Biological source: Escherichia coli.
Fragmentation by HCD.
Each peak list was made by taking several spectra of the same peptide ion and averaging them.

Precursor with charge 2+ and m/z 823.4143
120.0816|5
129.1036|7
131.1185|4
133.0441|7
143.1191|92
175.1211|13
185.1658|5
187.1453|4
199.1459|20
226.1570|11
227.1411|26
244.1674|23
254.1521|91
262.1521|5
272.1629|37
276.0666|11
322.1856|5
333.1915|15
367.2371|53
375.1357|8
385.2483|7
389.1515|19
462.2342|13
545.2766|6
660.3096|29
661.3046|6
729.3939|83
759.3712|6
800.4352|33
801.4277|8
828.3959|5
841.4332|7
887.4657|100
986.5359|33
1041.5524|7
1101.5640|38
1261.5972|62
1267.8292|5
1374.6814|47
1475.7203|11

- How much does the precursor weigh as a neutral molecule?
  That works out to 1644.814 Da: (m/z − 1.00728) × 2.

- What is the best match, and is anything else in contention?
  1. [Carbamidomethyl]-LTLC[Carbamidomethyl]DVSAPAVEASR: firm, 99%

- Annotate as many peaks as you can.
  175.1211 (y1 +R), 262.1521 (y2 +S), 333.1915 (y3 +A), 462.2342 (y4 +E), 729.3939 (y7 +PAV), 800.4352 (y8 +A), 887.4657 (y9 +S), 986.5359 (y10 +V), 1101.5640 (y11 +D), 1261.5972 (y12 +C[Carbamidomethyl]), 1374.6814 (y13 +L), 1475.7203 (y14 +T), 272.1629 (b2 +[Carbamidomethyl]-LT), 385.2483 (b3 +L), 545.2766 (b4 +C[Carbamidomethyl]), 660.3096 (b5 +D), 759.3712 (b6 +V), 254.1521 (b2-H2O), 367.2371 (b3-H2O), 828.3959 (b7-H2O), 143.1191 (a1), 244.1674 (a2), 276.0666 (internal C[Carbamidomethyl]D), 375.1357 (internal C[Carbamidomethyl]DV), 389.1515 (internal LC[Carbamidomethyl]D), 133.0441 (immonium C(cam)), 661.3046 (b5 isotope), 801.4277 (y8 isotope)

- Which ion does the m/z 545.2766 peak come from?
  The identity of the m/z 545.2766 peak is b4: the first 4 residues (LTLC), charge 1+.